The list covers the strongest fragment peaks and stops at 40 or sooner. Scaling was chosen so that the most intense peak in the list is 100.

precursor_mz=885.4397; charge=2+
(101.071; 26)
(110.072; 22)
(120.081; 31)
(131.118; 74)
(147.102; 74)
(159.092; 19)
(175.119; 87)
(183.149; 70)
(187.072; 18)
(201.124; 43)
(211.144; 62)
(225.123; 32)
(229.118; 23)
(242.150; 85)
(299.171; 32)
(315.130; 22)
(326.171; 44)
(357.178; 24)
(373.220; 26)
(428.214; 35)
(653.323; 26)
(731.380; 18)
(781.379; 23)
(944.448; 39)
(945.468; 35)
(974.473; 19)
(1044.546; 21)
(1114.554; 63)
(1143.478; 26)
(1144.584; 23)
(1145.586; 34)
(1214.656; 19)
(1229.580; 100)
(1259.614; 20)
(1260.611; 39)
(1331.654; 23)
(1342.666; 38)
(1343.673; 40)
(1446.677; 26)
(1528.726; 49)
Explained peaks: y1+ (175.119), y5+ (653.323), y6+ (781.379), y7+ (944.448), y9+ (1114.554), y10+ (1229.580), y11+ (1342.666), y13+ (1528.726), b2+ (242.150), b3+ (299.171), b4+ (428.214), b2-NH3+ (225.123), int. QGE (315.130), Imm-Q (101.071), y11+ M+1 (1343.673)
Top candidate: LQGELN[+0.9840]GLYQSYLDR, very strong
Elemental formula: C78H120N20O27
Theoretical neutral mass: 1768.8632 Da
Bonds covered: 9 of 14
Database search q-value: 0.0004
Taxon: Chlamydomonas reinhardtii
Precursor neutral mass: 1768.865 Da

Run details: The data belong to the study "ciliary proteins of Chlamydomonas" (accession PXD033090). This sample is of Chlamydomonas reinhardtii origin. Sample details: strain: 21gr (CC-1690, mt+); genotype: wild type; material: cilia. The digest was prepared with trypsin. Instrument: Q Exactive HF, HCD.